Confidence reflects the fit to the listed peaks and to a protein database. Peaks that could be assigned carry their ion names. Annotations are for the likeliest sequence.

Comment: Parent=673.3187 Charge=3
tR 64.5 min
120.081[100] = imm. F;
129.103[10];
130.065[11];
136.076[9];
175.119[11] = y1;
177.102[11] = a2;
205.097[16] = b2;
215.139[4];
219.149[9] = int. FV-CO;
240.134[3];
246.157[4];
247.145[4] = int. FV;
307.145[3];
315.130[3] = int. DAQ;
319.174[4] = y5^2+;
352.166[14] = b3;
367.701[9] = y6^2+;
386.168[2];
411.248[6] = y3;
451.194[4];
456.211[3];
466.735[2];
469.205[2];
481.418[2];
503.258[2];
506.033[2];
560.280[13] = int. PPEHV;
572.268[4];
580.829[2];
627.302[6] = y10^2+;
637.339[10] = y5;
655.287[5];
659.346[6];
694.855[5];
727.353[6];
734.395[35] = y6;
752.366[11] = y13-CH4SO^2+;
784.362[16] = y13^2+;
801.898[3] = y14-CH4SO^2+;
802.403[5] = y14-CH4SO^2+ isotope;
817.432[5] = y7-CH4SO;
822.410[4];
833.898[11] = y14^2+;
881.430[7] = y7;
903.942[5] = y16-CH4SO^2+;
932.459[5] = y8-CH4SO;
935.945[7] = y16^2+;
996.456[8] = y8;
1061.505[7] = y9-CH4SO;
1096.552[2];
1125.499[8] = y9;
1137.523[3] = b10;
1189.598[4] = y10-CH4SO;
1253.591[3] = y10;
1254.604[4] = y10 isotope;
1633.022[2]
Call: FGFVDAQKEDM[+15.9949]PPEHVR
Confidence: 0.99
Could also be: none found
Mods: oxidation on M11 | Calculated mass: 2016.9364 Da | Error: -1.0 ppm | Bond coverage: 12 of 16 | Source protein: Pre-mRNA-processing-splicing factor 8 (PRPF8, Q6P2Q9) | Taxon: Homo sapiens | Order not fixed by the main ion series: D5-Q7, P13-E14, H15-V16

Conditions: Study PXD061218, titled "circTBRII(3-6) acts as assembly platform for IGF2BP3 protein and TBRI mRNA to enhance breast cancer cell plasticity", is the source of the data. The sample was prepared from Homo sapiens. Conditions of this sample: strain: MDA-MB-231; material: cell lysate; extract: RNA pull-down with biotinylated antisense probe, on-bead tryptic digest. Protein digestion was performed with trypsin. The peptide ions were fragmented by HCD; the mass spectrometer was Orbitrap Exploris 480.